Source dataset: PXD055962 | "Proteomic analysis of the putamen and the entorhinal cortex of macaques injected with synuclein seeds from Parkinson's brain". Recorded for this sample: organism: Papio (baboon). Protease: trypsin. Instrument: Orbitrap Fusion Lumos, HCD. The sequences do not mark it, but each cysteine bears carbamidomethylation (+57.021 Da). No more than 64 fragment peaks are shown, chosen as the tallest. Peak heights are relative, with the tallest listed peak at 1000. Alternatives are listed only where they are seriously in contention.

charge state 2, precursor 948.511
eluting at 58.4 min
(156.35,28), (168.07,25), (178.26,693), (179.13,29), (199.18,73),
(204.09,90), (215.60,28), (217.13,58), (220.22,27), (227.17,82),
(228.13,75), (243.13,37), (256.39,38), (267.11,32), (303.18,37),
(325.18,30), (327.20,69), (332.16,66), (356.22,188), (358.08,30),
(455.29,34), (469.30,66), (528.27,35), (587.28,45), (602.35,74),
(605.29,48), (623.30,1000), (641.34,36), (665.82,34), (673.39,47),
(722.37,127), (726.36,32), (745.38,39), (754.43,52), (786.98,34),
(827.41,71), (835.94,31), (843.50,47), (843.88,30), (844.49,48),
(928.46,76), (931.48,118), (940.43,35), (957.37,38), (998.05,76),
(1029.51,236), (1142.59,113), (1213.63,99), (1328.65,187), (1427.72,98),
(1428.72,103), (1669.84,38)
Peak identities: y2 +QR (303.18); y6 (726.36); y7 +T (827.41); y8 +T (928.46); y9 +T (1029.51); y10 +I (1142.59); y11 +A (1213.63); y12 +D (1328.65); y13 +V (1427.72); y15 +EI (1669.84); b2 +II (227.17); b3 +E (356.22); b4 +I (469.30); b7 +VDA (754.43); a2 (199.18); int(IEIV) (455.29); y13 13C (1428.72)
Top hit: IIEIVDAITTTAQSHQR (prob. 99%)
Explained intensity: 33% | Protein match: ATP-dependent 6-phosphofructokinase (PFKM, A0A096N5N7) | Protein positions: 256-272 | Stretches of unproven order: A12-H15, Q16-R17